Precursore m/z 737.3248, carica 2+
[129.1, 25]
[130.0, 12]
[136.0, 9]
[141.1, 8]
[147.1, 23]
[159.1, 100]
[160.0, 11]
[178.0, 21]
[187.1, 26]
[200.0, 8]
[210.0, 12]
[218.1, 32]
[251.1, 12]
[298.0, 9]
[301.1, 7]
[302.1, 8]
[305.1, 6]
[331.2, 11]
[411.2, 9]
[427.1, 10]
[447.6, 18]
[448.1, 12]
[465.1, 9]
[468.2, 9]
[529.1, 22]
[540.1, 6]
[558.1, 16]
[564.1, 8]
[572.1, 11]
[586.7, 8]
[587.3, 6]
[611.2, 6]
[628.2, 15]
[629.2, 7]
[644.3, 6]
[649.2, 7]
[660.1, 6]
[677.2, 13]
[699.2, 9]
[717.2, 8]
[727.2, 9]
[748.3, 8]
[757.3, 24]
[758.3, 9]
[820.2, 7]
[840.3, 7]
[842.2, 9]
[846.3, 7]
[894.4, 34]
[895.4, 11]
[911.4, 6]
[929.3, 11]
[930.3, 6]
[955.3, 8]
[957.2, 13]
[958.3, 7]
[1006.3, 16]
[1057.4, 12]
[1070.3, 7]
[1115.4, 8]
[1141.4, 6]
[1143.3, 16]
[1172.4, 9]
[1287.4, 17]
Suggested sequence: SVDDYHEC[+57.0215]HLAK, 99%
PTMs: carbamidomethylation on C8; Formula: C62H92N18O22S; Monoisotopic mass: 1472.6354 Da; Explained intensity: 62%; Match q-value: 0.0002; Neutral mass: 1472.635 Da; Order not fixed by the main ion series: S1-V2
Fragment ions: 147.1 [y1]; 218.1 [y2]; 331.2 [y3]; 468.2 [y4]; 628.2 [y5]; 757.3 [y6]; 894.4 [y7]; 447.6 [y7++]; 1057.4 [y8]; 529.1 [y8++]; 1172.4 [y9]; 586.7 [y9++]; 1287.4 [y10]; 644.3 [y10++]; 187.1 [b2]; 302.1 [b3]; 717.2 [b6]; 846.3 [b7]; 1006.3 [b8]; 1143.3 [b9]; 129.1 [y1-H2O]; 200.0 [y2-H2O]; 611.2 [y5-NH3]; 699.2 [b6-H2O]; 159.1 [a2]; 1115.4 [a9]; 136.0 [Imm-Y]; 629.2 [y5 isotope]; 758.3 [y6 isotope]; 895.4 [y7 isotope]

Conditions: Peptides were generated by digestion with trypsin. Ions fragmented via HCD. Fragment masses are of low resolution, good to about 0.5 m/z.